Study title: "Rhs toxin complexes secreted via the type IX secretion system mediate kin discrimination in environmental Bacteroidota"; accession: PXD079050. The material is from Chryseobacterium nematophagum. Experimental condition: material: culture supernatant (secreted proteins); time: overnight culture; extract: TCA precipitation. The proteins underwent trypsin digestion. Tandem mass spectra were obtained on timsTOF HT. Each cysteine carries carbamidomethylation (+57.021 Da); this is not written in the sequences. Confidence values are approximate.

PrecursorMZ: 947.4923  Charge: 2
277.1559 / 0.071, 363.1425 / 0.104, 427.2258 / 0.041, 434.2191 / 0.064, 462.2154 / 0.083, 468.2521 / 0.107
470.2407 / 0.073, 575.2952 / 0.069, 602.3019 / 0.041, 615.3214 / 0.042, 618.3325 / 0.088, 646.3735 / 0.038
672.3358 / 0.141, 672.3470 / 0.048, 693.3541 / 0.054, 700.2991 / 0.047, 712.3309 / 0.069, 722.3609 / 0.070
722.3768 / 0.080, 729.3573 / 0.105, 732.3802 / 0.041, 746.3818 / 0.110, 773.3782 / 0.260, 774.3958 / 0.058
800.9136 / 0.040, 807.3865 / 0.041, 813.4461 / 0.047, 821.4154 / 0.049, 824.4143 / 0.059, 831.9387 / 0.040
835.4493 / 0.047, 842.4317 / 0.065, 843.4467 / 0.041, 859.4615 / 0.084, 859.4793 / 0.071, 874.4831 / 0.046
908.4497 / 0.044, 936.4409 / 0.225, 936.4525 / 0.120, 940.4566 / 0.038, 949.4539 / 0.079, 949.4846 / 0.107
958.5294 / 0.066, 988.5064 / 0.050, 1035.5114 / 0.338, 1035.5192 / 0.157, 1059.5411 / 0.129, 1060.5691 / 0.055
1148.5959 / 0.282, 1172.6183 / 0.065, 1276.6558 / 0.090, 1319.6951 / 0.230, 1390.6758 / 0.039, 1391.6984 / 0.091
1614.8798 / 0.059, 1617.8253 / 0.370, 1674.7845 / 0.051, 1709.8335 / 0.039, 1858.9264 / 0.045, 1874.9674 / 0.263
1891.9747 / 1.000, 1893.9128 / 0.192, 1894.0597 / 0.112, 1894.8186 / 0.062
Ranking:
1. YILNNQIVYTGFSSFK [confident]
Monoisotopic mass: 1892.9672 Da
Matched intensity: 36%
Bonds covered: 10 of 15
Precursor neutral mass: 1892.970 Da
Peak assignments: {"277.1559": "b2", "468.2521": "y4", "615.3214": "y5", "618.3325": "b5", "672.3358": "y6", "729.3573": "b6-NH3", "746.3818": "b6", "773.3782": "y7", "800.9136": "y14-NH3++", "842.4317": "b7-NH3", "859.4615": "b7", "936.4409": "y8", "958.5294": "b8", "1035.5114": "y9", "1148.5959": "y10", "1276.6558": "y11", "1390.6758": "y12", "1617.8253": "y14"}